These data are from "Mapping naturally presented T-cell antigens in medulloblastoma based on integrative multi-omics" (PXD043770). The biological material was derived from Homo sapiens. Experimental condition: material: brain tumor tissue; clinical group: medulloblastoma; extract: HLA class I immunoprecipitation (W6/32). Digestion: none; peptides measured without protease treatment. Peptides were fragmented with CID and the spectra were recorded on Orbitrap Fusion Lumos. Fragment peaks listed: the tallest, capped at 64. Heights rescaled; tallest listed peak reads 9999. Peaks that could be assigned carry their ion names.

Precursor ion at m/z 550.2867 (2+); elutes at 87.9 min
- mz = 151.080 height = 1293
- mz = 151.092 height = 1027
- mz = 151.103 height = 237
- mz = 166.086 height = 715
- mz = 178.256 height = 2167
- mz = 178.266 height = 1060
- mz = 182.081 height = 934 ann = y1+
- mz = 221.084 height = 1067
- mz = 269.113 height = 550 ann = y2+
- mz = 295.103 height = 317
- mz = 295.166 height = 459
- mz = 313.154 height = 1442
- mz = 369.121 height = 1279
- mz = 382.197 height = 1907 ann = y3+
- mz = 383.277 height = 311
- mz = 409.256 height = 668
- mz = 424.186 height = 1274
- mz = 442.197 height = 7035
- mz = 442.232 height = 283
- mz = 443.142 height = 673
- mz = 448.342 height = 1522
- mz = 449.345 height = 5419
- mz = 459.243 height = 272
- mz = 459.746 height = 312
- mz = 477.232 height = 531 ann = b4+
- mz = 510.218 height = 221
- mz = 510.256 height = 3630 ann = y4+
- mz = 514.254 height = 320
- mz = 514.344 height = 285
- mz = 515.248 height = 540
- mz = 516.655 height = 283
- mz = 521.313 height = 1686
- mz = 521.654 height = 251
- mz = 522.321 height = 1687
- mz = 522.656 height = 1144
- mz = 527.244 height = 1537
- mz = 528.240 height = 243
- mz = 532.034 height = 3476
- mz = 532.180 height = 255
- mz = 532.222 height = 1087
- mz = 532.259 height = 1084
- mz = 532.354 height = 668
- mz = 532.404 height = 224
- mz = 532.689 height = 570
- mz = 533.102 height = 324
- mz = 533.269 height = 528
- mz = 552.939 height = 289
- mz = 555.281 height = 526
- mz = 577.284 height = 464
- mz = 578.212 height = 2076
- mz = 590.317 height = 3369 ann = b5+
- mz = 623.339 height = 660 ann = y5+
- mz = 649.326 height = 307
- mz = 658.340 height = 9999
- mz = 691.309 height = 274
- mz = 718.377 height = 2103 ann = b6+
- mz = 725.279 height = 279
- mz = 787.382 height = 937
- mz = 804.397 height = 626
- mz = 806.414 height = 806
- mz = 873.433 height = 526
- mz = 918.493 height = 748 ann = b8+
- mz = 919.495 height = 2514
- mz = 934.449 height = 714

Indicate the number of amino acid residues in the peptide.
Residues: 9.

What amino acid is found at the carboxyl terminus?
Y (tyrosine).

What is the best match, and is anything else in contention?
SFELLQLSY (prob. 99%)

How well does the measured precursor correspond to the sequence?
From the calculated m/z, 550.2871, an error of -0.8 ppm follows.